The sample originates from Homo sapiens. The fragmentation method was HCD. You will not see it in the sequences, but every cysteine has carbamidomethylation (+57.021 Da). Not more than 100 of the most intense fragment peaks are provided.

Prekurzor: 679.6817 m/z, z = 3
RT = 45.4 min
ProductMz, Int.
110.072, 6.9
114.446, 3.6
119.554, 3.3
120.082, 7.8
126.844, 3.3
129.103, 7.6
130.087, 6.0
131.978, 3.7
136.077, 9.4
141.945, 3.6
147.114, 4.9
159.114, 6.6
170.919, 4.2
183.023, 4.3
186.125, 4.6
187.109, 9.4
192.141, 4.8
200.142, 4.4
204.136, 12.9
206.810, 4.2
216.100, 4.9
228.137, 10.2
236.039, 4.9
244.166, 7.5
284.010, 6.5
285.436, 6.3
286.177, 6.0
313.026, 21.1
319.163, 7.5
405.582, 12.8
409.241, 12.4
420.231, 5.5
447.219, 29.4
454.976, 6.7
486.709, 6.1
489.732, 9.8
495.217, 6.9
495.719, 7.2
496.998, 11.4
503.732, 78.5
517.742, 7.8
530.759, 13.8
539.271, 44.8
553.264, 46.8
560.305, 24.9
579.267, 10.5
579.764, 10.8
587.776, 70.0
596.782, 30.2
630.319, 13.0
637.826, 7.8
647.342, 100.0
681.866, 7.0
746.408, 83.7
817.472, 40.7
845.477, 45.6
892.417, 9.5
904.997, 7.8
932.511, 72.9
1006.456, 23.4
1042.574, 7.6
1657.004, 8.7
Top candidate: ANGHIHFDNVSVVSLQDGK
Reliability: 99%
Alternative assignments: none
Modified residues: none
Error: +7.7 ppm
Explained intensity: 67%
Bonds covered: 12 of 18
Ions assigned: 110.072 is imm. H | 120.082 is imm. F | 129.103 is y1-H2O | 130.087 is y1-NH3 | 147.114 is y1 | 186.125 is y2-H2O | 187.109 is y2-NH3 | 204.136 is y2 | 286.177 is internal-VSV | 319.163 is y3 | 447.219 is y4 | 495.217 is b9-NH3++ | 495.719 is b9-NH3++ isotope | 503.732 is b9++ | 553.264 is b10++ | 560.305 is y5 | 587.776 is b11-H2O++ | 596.782 is b11++ | 630.319 is b6 | 647.342 is y6 | 746.408 is y7 | 845.477 is y8 | 892.417 is b8 | 932.511 is y9 | 1006.456 is b9